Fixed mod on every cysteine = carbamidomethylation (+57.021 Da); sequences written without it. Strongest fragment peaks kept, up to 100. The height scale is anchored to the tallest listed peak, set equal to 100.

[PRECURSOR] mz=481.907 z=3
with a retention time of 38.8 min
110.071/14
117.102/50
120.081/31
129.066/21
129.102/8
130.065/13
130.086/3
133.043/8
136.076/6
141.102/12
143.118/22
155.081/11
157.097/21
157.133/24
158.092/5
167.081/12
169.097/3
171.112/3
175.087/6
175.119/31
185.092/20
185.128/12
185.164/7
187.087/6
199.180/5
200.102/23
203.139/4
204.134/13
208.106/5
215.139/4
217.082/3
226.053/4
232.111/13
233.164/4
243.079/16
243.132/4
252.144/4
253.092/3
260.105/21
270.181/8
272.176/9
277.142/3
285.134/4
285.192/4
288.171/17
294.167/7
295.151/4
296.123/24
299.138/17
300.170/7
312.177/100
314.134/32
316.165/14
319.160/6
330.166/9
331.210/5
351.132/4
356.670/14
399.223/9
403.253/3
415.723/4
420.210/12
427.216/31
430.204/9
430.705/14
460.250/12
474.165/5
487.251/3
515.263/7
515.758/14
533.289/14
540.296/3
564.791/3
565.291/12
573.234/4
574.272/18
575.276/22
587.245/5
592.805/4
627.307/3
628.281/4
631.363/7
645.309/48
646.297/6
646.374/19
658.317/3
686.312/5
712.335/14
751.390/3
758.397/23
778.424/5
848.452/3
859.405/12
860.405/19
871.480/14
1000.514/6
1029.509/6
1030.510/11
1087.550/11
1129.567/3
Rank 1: VCPSELIAFDHR
Chance of being right: 0.99
Theoretical neutral mass: 1442.6976 Da
Matched intensity: 40%
Observed mass: 1442.699 Da
Annotated peaks: 110.071 [immonium H], 120.081 [immonium F], 133.043 [immonium C(cam)], 158.092 [y1-NH3], 175.119 [y1], 232.111 [a2], 260.105 [b2], 294.167 [y2-H2O], 295.151 [y2-NH3], 296.123 [int(PSE-H2O)], 312.177 [y2], 314.134 [int(PSE)], 330.166 [int(SEL)], 427.216 [int(PSEL)], 474.165 [int(CPSE)], 573.234 [b5], 574.272 [y4], 592.805 [y10^2], 627.307 [y5-H2O], 628.281 [y5-NH3], 645.309 [y5], 658.317 [a6], 686.312 [b6], 758.397 [y6], 871.480 [y7], 1000.514 [y8], 1087.550 [y9]

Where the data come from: Protein cleavage by trypsin. The instrument in this experiment was Q Exactive; ions were fragmented by HCD.